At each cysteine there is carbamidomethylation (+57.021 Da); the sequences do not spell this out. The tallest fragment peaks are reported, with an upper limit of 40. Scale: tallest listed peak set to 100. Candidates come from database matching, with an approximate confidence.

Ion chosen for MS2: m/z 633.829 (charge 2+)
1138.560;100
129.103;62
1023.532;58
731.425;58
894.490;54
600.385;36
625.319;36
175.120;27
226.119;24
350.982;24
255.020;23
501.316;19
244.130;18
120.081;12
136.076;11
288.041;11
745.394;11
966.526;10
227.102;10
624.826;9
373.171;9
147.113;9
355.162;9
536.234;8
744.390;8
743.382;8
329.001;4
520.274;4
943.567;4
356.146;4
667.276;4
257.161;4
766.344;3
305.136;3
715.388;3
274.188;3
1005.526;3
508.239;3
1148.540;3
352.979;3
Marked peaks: Y immonium (136.076), y(1) (175.120), b(2)-H2O (226.119), b(2)-NH3 (227.102), b(2) (244.130), y(2)-NH3 (257.161), y(2) (274.188), b(3)-H2O (355.162), b(3)-NH3 (356.146), b(3) (373.171), y(4) (501.316), a(4) (508.239), b(4) (536.234), y(5) (600.385), parent-H2O 2+ (624.826), parent-NH3 2+ (625.319), b(5) (667.276), y(6) (731.425), b(6) (766.344), y(7) (894.490), y(8)-H2O (1005.526), y(8) (1023.532), y(9) (1138.560)
Interpretation: KDEYMVNLVR
Estimated confidence: 0.99
Other candidates: none found
Mods: none | Molecular formula: C55H91N15O17S | Matched intensity: 72% | Backbone bonds with an ion: 8 of 9 | Measured neutral mass: 1265.643 Da

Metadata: Sampled organism(s): Homo sapiens. The peptide ions were fragmented by HCD.